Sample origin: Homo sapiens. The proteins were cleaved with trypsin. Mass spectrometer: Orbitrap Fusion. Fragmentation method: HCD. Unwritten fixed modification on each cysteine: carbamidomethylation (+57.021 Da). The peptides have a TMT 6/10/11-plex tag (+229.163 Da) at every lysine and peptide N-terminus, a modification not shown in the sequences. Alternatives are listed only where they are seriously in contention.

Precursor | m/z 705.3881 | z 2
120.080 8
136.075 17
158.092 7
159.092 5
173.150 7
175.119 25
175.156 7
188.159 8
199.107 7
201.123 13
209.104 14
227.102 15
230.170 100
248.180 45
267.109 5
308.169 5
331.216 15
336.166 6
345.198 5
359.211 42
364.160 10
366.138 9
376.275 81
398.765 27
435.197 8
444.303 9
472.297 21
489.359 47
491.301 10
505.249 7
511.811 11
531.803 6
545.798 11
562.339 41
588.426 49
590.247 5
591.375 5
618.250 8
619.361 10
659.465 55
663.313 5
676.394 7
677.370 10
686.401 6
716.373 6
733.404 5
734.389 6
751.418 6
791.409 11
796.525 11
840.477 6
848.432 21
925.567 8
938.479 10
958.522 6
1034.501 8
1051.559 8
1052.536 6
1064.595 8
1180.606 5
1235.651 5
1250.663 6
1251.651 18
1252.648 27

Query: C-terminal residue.
Lysine (K).

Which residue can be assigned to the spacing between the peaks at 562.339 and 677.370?
The interval measures 115.031 and matches asparagine (N) with deamidation, residue mass 115.027.

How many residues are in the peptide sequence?
Residues: 9.

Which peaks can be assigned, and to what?
376.275: y1, 491.301: y2, 562.339: y3, 677.370: y4, 734.389: y5, 791.409: y6, 938.479: y7, 1051.559: y8, 359.211: b1, 472.297: b2, 619.361: b3, 676.394: b4, 733.404: b5, 848.432: b6, 1034.501: b8, 716.373: y5-H2O, 331.216: a1, 444.303: a2, 591.375: a3, 120.080: Imm-F, 230.170: intact tag

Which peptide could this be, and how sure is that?
EIFGGN(deam)ADK
How sure: 0.98

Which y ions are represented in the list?
y1, y2, y3, y4, y5, y6, y7 and y8.

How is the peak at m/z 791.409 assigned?
The peak at m/z 791.409 is y6: the last 6 residues (GGNADK), charge 1+.

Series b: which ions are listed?
b1, b2, b3, b4, b5, b6 and b8.